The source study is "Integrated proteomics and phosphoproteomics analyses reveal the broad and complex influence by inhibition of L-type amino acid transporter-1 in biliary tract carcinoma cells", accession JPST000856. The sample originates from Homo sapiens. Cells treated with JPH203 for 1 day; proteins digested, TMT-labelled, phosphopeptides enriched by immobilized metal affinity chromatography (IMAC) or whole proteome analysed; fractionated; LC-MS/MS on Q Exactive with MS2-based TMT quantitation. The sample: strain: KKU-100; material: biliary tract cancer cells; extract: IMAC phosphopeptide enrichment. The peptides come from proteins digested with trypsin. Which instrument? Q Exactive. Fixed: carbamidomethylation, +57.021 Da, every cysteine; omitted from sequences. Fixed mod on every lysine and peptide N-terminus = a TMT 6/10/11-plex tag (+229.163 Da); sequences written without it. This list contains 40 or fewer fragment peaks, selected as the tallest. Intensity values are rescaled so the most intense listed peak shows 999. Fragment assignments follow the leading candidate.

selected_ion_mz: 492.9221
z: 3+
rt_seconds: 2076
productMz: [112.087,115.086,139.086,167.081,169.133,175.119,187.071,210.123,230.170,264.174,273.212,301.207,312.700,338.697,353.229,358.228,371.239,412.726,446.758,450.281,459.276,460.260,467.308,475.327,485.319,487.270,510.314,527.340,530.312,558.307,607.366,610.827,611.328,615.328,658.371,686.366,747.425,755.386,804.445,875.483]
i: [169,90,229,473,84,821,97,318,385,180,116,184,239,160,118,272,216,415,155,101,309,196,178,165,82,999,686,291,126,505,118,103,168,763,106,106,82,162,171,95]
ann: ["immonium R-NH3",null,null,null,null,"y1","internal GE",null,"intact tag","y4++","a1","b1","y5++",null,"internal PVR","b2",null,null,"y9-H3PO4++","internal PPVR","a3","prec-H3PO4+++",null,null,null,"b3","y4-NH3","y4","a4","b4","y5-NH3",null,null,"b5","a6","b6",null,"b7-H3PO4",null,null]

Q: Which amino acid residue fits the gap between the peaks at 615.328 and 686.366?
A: Peak-to-peak difference 71.038; matches alanine (A), residue mass 71.037.

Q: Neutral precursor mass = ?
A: From (m/z − 1.00728) × 3 we get 1475.744 Da.

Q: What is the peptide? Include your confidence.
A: AGEAGAS[Phospho]PPVRR 99%

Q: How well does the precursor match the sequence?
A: The calculated m/z comes out at 492.9222, for an error of -0.3 ppm.